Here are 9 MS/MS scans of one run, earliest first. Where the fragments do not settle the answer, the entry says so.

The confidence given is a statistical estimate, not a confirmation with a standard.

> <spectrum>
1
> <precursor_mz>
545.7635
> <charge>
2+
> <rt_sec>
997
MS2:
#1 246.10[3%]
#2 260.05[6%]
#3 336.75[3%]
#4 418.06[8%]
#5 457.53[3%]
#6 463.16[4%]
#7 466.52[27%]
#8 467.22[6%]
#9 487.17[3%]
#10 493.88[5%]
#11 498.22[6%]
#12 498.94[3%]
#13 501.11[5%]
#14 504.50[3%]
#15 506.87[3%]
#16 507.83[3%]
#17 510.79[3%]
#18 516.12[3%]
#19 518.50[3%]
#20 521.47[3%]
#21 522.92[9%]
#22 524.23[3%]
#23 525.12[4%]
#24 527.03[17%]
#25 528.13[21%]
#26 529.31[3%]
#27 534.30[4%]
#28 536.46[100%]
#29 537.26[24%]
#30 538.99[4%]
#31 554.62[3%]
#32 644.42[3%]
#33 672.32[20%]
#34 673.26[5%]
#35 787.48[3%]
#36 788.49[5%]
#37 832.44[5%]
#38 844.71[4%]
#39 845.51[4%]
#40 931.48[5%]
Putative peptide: SASGDPETVAR selected as M+1 - secure
Peak annotations:
466.52 → y9++
536.46 → parent-H2O++
644.42 → b7+
672.32 → y6+
673.26 → y6+ 13C
787.48 → y7+
931.48 → y9+

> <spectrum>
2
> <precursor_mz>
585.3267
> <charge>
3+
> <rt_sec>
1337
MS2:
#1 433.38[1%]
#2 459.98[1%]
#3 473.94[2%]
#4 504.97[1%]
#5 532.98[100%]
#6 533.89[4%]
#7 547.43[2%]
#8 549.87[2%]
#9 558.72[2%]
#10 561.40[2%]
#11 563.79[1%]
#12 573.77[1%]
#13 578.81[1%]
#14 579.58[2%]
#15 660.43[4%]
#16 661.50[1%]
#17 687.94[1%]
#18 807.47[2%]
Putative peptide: AGLHAKPASLFVQTANK selected as M+1 - probable
Peak annotations:
547.43 → b11++
660.43 → y6+
661.50 → y6+ 13C

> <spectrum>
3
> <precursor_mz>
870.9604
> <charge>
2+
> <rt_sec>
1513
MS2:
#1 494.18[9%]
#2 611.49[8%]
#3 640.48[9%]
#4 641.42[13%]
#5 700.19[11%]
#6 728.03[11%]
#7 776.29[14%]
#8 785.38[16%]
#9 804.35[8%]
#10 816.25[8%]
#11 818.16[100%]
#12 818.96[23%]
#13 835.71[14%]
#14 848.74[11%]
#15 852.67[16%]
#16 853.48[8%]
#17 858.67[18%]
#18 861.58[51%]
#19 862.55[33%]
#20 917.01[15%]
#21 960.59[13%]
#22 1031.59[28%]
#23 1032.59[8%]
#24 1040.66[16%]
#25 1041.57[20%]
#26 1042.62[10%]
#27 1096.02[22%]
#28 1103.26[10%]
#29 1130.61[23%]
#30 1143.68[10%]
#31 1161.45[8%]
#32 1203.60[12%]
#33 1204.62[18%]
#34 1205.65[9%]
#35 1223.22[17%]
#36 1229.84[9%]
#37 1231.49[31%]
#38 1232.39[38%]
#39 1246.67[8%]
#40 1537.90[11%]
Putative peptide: PQQGTVVAVGSGEIVDGK - probable
Peak annotations:
494.18 → b5-H2O+
611.49 → b6+
804.35 → y8+
861.58 → y9+
960.59 → y10+
1031.59 → y11+
1032.59 → y11+ 13C
1130.61 → y12+
1229.84 → y13+
1537.90 → b16+

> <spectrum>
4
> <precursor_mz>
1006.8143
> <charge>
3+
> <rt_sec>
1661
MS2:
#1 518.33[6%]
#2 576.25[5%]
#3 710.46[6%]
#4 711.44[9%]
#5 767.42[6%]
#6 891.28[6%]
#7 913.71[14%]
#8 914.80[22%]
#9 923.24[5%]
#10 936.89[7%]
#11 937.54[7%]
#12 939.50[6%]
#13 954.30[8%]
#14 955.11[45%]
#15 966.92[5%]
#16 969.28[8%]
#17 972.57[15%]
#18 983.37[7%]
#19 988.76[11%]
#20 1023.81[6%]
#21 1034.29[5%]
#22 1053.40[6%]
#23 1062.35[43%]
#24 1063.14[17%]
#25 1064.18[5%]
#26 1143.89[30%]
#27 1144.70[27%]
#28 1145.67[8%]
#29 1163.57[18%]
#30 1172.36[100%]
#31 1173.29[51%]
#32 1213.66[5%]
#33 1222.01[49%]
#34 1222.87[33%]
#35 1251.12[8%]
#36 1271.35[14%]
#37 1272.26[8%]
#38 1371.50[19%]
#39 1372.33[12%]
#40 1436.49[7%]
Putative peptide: IYAEVVGYGTSC(+57.02)DAHHITAPLEDGSGAVK selected as M+1 - probable
Peak annotations:
518.33 → y6+
576.25 → b5+
914.80 → y27+++
937.54 → b17++
939.50 → y18++
972.57 → y10+
1023.81 → b19++
1062.35 → y21++
1143.89 → y22++
1172.36 → y23++
1222.01 → y24++
1271.35 → y25++
1371.50 → y27++
1436.49 → b28++

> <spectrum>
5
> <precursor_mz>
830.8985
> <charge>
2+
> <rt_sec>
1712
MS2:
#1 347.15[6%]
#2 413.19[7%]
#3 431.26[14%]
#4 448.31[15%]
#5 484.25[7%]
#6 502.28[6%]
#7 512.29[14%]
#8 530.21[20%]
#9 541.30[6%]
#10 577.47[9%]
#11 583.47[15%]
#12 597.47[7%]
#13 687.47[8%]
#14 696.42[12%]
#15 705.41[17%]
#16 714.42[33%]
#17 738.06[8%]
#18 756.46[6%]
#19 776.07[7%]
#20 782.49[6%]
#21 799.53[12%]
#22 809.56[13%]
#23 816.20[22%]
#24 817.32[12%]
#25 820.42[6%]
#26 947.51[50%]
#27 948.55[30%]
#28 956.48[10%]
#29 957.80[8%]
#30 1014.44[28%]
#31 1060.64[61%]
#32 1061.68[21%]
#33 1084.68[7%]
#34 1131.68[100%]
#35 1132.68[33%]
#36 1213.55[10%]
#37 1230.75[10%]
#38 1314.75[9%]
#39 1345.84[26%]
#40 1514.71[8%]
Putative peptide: AN(+0.98)EDVALIEQETAEK - probable
Peak annotations:
347.15 → y3+
413.19 → b4-H2O+
431.26 → b4+
448.31 → y4+
502.28 → a5+
512.29 → b5-H2O+
530.21 → b5+
577.47 → y5+
687.47 → y6-H2O+
696.42 → b7-H2O+
705.41 → y6+
714.42 → b7+
738.06 → y13++
799.53 → a8+
809.56 → b8-H2O+
947.51 → y8+
948.55 → y8+ 13C
956.48 → b9+
1060.64 → y9+
1061.68 → y9+ 13C
1084.68 → b10+
1131.68 → y10+
1132.68 → y10+ 13C
1213.55 → b11+
1230.75 → y11+
1314.75 → b12+
1345.84 → y12+
1514.71 → b14+

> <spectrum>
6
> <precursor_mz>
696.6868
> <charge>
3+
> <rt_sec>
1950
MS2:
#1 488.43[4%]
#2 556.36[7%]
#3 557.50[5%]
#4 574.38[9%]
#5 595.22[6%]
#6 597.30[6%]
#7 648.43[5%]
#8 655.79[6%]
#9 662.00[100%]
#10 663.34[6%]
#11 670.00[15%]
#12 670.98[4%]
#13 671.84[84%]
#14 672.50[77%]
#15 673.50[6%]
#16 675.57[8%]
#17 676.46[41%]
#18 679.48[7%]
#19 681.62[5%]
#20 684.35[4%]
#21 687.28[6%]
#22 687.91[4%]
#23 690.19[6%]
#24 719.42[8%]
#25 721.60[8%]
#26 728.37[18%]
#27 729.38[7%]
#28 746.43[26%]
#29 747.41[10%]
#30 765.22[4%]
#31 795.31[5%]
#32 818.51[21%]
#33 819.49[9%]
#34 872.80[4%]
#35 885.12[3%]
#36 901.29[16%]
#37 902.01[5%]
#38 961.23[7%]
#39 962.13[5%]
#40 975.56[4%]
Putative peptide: ITDVMSVPGNVNNN(+0.98)LLC(+57.02)VK - outside chance
Peak annotations:
721.60 → y13++
728.37 → b7-H2O+
746.43 → b7+
975.56 → y8+

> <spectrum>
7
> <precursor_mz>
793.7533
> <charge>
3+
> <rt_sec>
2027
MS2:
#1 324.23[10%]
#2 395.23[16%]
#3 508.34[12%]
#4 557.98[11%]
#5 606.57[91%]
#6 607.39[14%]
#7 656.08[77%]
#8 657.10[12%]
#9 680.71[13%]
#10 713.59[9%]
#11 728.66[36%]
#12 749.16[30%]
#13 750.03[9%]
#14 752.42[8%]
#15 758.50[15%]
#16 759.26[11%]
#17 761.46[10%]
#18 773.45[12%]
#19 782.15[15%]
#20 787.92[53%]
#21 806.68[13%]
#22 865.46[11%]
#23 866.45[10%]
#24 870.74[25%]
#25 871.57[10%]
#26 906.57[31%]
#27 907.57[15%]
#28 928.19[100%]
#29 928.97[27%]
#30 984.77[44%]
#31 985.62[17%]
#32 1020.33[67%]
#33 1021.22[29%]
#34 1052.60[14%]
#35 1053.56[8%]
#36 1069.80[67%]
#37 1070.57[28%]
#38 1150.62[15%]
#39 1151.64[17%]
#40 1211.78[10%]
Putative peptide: QLVALDQDWVPHAPGTSLYIR - secure
Peak annotations:
324.23 → b3-NH3+
395.23 → b4-NH3+
508.34 → b5-NH3+
557.98 → y10++
606.57 → y11++
656.08 → y12++
680.71 → y18+++
713.59 → y19+++
728.66 → b13-H2O++
749.16 → y13++
752.42 → y6+
787.92 → parent-H2O+++
806.68 → y14++
870.74 → y15++
906.57 → y8+
907.57 → y8+ 13C
928.19 → y16++
984.77 → y17++
1020.33 → y18++
1052.60 → b9-NH3+
1053.56 → b9-NH3+ 13C
1069.80 → y19++
1150.62 → b10-H2O+
1211.78 → y11+

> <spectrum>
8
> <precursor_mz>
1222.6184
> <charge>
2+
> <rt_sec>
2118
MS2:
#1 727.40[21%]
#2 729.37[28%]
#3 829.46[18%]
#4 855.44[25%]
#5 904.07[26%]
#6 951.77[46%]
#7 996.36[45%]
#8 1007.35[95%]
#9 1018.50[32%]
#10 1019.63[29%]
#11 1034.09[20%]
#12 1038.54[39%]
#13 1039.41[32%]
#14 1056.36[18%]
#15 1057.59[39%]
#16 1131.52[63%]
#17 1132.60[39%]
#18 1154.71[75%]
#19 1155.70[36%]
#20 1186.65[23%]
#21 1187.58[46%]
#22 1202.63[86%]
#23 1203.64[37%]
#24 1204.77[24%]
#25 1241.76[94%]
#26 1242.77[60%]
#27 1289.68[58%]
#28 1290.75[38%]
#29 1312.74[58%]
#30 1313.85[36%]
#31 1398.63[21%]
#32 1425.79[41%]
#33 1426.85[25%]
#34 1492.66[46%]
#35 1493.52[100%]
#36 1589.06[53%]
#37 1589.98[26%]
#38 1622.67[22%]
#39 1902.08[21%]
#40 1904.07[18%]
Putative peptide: MGHVDSEVYLASPEVAAASAILGR selected as M+1 - probable
Peak annotations:
829.46 → y9+
855.44 → b8+
1018.50 → b9+
1057.59 → y11+
1131.52 → b10+
1132.60 → b10+ 13C
1154.71 → y12+
1155.70 → y12+ 13C
1202.63 → b11+
1203.64 → b11+ 13C
1241.76 → y13+
1242.77 → y13+ 13C
1289.68 → b12+
1290.75 → b12+ 13C
1312.74 → y14+
1313.85 → y14+ 13C
1425.79 → y15+
1426.85 → y15+ 13C
1589.06 → y16+
1589.98 → y16+ 13C
1904.07 → y19+

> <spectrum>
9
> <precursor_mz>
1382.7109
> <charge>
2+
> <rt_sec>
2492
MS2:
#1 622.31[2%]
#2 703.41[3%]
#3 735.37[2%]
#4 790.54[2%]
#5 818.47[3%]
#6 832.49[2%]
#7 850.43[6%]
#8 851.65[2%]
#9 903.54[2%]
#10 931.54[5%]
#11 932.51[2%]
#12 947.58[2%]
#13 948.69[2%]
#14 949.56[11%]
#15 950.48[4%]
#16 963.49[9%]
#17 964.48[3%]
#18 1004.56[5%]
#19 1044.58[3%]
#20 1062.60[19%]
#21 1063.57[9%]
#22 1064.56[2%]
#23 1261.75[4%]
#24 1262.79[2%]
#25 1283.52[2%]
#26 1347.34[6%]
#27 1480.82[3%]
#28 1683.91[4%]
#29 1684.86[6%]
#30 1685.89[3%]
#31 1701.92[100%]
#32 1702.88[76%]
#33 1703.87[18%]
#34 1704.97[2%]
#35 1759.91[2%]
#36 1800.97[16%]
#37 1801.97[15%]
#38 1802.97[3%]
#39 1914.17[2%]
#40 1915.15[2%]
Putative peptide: IMDYVIDIVPNNDGSLTLSDLLGGTK selected as M+1 - probable
Peak annotations:
622.31 → b5+
703.41 → y7+
735.37 → b6+
790.54 → y8+
832.49 → b7-H2O+
850.43 → b7+
903.54 → y9+
963.49 → b8+
964.48 → b8+ 13C
1004.56 → y10+
1044.58 → b9-H2O+
1062.60 → b9+
1063.57 → b9+ 13C
1261.75 → y13+
1262.79 → y13+ 13C
1683.91 → y17-H2O+
1684.86 → y17-NH3+
1685.89 → y17-NH3+ 13C
1701.92 → y17+
1702.88 → y17+ 13C
1759.91 → b16+
1800.97 → y18+
1801.97 → y18+ 13C
1914.17 → y19+
1915.15 → y19+ 13C

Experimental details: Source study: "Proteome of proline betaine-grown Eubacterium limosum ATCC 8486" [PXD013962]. The sample material stems from Eubacterium limosum. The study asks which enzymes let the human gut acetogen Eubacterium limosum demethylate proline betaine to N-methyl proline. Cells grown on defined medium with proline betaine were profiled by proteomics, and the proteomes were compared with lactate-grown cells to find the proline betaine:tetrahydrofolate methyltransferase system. Recorded for this sample: strain: ATCC 8486; material: cells; medium: defined medium with 50 mM proline betaine; treatment: growth substrate proline betaine. Enzyme used for proteolysis: trypsin. Spectra were acquired on Orbitrap Fusion. The fragment scans are low resolution (about ±0.5 m/z).